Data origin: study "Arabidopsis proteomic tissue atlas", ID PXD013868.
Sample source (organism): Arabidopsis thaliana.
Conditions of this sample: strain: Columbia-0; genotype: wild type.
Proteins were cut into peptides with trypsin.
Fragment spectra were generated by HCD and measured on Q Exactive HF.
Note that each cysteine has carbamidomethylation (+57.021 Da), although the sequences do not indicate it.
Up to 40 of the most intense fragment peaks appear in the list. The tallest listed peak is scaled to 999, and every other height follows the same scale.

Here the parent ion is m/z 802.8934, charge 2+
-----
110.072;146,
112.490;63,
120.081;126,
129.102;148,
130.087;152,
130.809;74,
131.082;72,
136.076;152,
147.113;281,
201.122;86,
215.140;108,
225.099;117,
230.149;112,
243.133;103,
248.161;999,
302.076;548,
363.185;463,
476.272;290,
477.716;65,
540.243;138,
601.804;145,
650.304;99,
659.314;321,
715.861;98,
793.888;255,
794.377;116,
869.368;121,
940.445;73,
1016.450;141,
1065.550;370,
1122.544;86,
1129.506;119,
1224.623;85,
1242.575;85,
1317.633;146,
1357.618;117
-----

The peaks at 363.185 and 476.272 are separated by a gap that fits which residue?
Gap of 113.087 observed, consistent with residue mass 113.084 for leucine or isoleucine (L/I).

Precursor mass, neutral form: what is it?
First m/z − 1.00728, then × 2: 1603.772 Da.

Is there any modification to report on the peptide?
Yes, list deamidation on N4.

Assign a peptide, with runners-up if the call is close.
SSLN[Deamidated]HDDVFILDTK, firm

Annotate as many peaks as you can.
147.11 → y1+
248.16 → y2+
363.19 → y3+
476.27 → y4+
1065.55 → y9+
601.80 → y10++
1317.63 → y11+
659.31 → y11++
715.86 → y12++
540.24 → b5+
869.37 → b8+
1016.45 → b9+
1129.51 → b10+
1242.58 → b11+
1357.62 → b12+
129.10 → y1-H2O+
130.09 → y1-NH3+
230.15 → y2-H2O+
650.30 → y11-H2O++
793.89 → precursor-H2O++
794.38 → precursor-NH3++
201.12 → internal SL
110.07 → imm. H
120.08 → imm. F

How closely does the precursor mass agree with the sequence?
The calculated m/z comes out at 802.8938, for an error of -0.4 ppm.